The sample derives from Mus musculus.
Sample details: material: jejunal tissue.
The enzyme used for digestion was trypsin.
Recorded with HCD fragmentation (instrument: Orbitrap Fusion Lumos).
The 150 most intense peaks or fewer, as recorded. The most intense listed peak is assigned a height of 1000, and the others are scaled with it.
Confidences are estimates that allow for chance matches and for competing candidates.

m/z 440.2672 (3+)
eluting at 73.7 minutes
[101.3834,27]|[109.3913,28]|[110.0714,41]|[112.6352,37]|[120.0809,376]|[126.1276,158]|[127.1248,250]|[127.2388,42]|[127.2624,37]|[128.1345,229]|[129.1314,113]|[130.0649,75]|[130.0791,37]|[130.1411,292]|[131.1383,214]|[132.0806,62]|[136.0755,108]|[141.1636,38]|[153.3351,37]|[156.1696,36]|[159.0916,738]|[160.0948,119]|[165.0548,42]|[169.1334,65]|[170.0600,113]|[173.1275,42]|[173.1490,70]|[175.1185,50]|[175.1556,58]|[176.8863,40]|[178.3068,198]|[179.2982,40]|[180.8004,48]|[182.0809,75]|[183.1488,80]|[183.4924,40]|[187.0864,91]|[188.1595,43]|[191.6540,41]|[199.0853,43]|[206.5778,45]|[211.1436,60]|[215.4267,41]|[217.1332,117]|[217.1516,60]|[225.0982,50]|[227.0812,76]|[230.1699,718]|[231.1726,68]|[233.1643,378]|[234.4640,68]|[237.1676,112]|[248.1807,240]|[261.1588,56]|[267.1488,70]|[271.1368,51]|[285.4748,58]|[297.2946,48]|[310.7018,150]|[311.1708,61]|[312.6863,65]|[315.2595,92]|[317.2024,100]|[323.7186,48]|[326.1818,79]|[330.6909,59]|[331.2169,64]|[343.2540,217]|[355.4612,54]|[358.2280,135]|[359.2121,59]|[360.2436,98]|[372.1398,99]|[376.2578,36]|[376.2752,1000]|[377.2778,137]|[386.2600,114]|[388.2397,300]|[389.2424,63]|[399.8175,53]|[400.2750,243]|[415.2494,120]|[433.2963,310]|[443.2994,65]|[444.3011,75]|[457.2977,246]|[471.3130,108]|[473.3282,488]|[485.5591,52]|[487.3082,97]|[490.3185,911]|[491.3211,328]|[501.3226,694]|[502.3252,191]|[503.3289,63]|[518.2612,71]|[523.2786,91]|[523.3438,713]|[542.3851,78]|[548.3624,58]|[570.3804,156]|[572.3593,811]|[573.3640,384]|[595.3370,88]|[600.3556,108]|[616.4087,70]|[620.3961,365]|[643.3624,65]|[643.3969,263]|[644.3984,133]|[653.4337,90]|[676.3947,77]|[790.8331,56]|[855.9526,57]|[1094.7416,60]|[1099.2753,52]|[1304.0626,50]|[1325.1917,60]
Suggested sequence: [+229.1629]-SALAAWGGK[+229.1629] [99%]
Precursor mass error: -1.0 ppm
Bonds covered: 8 of 8
Organism: Mus musculus
Termini: one end was not made by the enzyme
Identified fragments: reporter ion 126.1276 | reporter ion 127.1248 | reporter ion 128.1345 | reporter ion 129.1314 | reporter ion 130.1411 | reporter ion 131.1383 | Imm-W 159.0916 | Imm-W M+1 160.0948 | y(2) 2+ 217.1516 | whole tag 230.1699 | whole tag M+1 231.1726 | b(1) 317.2024 | a(2) 360.2436 | y(1) 376.2752 | y(1) M+1 377.2778 | b(2) 388.2397 | b(2) M+1 389.2424 | y(2) 433.2963 | a(3) 473.3282 | y(3) 490.3185 | y(3) M+1 491.3211 | b(3) 501.3226 | b(3) M+1 502.3252 | b(3) M+2 503.3289 | b(4) 572.3593 | b(4) M+1 573.3640 | b(5) 643.3969 | b(5) M+1 644.3984 | y(4) 676.3947